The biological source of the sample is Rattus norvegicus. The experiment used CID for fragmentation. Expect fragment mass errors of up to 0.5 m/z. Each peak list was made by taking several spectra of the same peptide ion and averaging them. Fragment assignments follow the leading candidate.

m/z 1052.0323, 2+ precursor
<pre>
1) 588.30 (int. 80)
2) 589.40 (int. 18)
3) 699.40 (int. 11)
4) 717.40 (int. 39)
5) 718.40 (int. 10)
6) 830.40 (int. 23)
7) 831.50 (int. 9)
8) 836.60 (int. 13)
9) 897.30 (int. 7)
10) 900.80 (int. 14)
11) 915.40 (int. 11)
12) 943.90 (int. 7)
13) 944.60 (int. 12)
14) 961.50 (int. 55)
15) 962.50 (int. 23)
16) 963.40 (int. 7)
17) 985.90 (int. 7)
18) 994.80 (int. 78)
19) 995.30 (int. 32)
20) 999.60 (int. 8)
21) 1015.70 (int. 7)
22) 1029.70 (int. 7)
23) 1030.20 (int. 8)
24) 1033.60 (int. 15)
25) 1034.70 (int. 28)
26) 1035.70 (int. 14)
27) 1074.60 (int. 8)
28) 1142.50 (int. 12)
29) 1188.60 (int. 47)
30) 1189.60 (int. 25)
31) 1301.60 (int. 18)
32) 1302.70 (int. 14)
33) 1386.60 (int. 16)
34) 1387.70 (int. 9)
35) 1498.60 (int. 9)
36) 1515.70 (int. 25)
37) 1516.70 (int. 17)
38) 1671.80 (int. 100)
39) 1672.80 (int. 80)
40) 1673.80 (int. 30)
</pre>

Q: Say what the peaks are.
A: 588.30 y5, 717.40 y6 +E, 830.40 y7 +I, 961.50 y8 +M, 1074.60 y9 +I, 1188.60 y10 +N, 1301.60 y11 +I, 1671.80 y14 +PC(+57.02)L, 836.60 y14²⁺, 943.90 y16²⁺ +SK, 994.80 y17²⁺ +T, 915.40 b8, 1142.50 b10 +NI, 1386.60 b12 +MI, 1515.70 b13 +E, 897.30 b8-H2O, 1498.60 b13-NH3, 589.40 y5 13C, 718.40 y6 13C, 831.50 y7 13C, 962.50 y8 13C, 1189.60 y10 13C, 1302.70 y11 13C, 1387.70 b12 13C, 1516.70 b13 13C, 1672.80 y14 13C

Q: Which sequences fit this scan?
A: DTSKPC(+57.02)LINIMIEPQSTR
Match probability: 99%